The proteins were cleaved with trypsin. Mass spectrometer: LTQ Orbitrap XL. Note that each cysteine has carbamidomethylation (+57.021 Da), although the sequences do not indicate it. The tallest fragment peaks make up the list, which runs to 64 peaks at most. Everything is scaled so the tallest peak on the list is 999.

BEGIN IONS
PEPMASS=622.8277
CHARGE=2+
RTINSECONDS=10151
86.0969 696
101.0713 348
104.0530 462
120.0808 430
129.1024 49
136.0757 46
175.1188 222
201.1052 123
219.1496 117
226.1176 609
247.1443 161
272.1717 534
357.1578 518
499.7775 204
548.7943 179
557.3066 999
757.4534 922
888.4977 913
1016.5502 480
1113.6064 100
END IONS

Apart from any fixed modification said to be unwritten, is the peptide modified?
No modification to report.

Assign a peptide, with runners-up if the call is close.
1. MPQMGGLELIR, probability 99%

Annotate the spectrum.
Imm-L/I (86.0969), Imm-Q (101.0713), Imm-M (104.0530), y1 (175.1188), a2 (201.1052), internal-PQ (226.1176), b3 (357.1578), y9-H2O++ (499.7775), y10-NH3++ (548.7943), y10++ (557.3066), y7 (757.4534), y8 (888.4977), y9 (1016.5502), y10 (1113.6064)

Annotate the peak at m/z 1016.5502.
m/z 1016.5502: y9, the last 9 residues (QMGGLELIR), charge 1+.

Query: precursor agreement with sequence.
That is an error of -0.7 ppm, since the calculated m/z is 622.8281.